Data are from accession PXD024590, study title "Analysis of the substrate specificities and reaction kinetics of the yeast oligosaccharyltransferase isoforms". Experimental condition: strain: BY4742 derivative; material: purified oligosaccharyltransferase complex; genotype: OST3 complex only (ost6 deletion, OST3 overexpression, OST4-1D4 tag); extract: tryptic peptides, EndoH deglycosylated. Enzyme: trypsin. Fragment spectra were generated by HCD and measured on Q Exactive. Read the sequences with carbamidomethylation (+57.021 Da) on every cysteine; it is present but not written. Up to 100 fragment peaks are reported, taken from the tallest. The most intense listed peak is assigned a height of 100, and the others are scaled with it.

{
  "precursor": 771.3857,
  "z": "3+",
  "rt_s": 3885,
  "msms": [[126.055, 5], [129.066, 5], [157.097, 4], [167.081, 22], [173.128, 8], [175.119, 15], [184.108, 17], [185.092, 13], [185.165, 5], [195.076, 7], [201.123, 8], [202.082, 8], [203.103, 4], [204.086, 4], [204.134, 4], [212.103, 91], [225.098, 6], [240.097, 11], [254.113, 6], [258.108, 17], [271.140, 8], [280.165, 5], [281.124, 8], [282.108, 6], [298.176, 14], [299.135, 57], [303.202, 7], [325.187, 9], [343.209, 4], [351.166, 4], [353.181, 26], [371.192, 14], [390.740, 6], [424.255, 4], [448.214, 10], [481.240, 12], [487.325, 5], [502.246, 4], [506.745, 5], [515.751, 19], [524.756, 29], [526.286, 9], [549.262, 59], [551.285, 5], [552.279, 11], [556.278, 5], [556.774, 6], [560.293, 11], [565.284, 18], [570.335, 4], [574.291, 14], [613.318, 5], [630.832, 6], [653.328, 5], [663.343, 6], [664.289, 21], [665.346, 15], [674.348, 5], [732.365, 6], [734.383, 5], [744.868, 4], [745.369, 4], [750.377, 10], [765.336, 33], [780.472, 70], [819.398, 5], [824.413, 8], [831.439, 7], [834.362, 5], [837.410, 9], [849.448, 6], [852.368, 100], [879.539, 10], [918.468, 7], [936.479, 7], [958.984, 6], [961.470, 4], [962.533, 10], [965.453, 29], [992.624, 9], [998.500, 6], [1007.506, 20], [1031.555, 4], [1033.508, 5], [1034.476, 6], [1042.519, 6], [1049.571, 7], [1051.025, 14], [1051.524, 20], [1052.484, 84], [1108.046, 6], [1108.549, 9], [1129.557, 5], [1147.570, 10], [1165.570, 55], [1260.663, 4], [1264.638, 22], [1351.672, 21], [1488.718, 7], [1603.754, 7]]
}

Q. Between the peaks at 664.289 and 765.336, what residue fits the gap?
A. Gap: 101.047 | Match: threonine (T) | Residue mass: 101.048

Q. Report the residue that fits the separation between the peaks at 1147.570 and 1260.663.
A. Gap 113.093: leucine or isoleucine (L/I), residue mass 113.084.

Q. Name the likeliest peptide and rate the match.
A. PNSPSILDHSVISISTDTGSER, probability 99%

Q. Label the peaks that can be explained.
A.
- 157.10: SP-CO internal
- 167.08: SP-H2O internal
- 173.13: SI-CO internal
- 175.12: y(1)
- 184.11: a(2)
- 185.09: SP internal
- 195.08: b(2)-NH3
- 201.12: SI internal
- 202.08: NS internal
- 212.10: b(2)
- 225.10: HS internal
- 271.14: a(3)
- 280.17: PSI-H2O internal
- 281.12: b(3)-H2O
- 282.11: b(3)-NH3
- 298.18: PSI internal
- 299.14: b(3)
- 448.21: y(4)
- 481.24: b(9)(2+)
- 515.75: b(10)-H2O(2+)
- 524.76: b(10)(2+)
- 526.29: PSILD internal
- 549.26: y(5)
- 565.28: b(11)-H2O(2+)
- 574.29: b(11)(2+)
- 630.83: b(12)(2+)
- 663.34: PSILDH internal
- 664.29: y(6)
- 665.35: b(13)-H2O(2+)
- 674.35: b(13)(2+)
- 744.87: y(14)(2+)
- 745.37: y(14)(2+) 13C
- 765.34: y(7)
- 824.41: b(8)
- 834.36: y(8)-H2O
- 852.37: y(8)
- 958.98: y(18)(2+)
- 961.47: b(9)
- 965.45: y(9)
- 998.50: y(19)-H2O(2+)
- 1007.51: y(19)(2+)
- 1034.48: y(10)-H2O
- 1042.52: y(20)-NH3(2+)
- 1051.03: y(20)(2+)
- 1051.52: y(20)(2+) 13C
- 1052.48: y(10)
- 1108.05: y(21)(2+)
- 1108.55: y(21)(2+) 13C
- 1129.56: b(11)-H2O
- 1147.57: b(11)
- 1165.57: y(11)
- 1260.66: b(12)
- 1264.64: y(12)
- 1351.67: y(13)
- 1488.72: y(14)
- 1603.75: y(15)

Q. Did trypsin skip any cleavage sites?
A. No.

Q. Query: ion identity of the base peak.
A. Peak m/z 852.368 -> y(8): the last 8 residues (STDTGSER), charge 1+.

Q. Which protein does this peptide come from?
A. Dolichyl-diphosphooligosaccharide--protein glycosyltransferase subunit 3 (OST3, P48439), residues 140 to 161.

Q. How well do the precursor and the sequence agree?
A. We calculate m/z 771.3837, so the error is +2.6 ppm.